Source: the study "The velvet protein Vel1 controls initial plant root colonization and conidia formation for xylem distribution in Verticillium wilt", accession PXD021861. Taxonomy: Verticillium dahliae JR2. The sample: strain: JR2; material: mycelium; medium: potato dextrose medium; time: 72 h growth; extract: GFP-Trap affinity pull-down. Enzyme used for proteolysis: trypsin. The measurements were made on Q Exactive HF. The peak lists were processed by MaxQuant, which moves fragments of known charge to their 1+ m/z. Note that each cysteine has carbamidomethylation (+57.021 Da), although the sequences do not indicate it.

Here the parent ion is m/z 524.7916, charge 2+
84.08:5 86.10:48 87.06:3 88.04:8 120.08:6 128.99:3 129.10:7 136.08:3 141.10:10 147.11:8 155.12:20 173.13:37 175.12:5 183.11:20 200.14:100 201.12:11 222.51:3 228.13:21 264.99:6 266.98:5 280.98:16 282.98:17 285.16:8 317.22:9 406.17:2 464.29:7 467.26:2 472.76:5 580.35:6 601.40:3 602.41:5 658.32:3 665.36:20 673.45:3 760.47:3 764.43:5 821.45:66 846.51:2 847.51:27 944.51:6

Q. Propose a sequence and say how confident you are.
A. NIGVSNFGIK [99%]

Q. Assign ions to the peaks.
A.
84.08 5 immonium K-NH3
86.10 48 immonium L/I
87.06 3 a1
88.04 8 n/a
120.08 6 immonium F
128.99 3 n/a
129.10 7 y1-H2O
136.08 3 n/a
141.10 10 n/a
147.11 8 y1
155.12 20 n/a
173.13 37 n/a
175.12 5 n/a
183.11 20 n/a
200.14 100 a2
201.12 11 n/a
222.51 3 n/a
228.13 21 b2
264.99 6 n/a
266.98 5 n/a
280.98 16 n/a
282.98 17 n/a
285.16 8 b3
317.22 9 y3
406.17 2 internal SNFG
464.29 7 y4
467.26 2 n/a
472.76 5 n/a
580.35 6 n/a
601.40 3 n/a
602.41 5 n/a
658.32 3 n/a
665.36 20 y6
673.45 3 n/a
760.47 3 n/a
764.43 5 y7
821.45 66 y8
846.51 2 n/a
847.51 27 n/a
944.51 6 n/a

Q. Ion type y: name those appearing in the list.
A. y1, y3, y4, y6, y7 and y8.

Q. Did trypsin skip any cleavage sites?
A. There are none.

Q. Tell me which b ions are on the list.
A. b2 and b3.

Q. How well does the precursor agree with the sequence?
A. Using the theoretical m/z of 524.7929, one obtains an error of -2.5 ppm.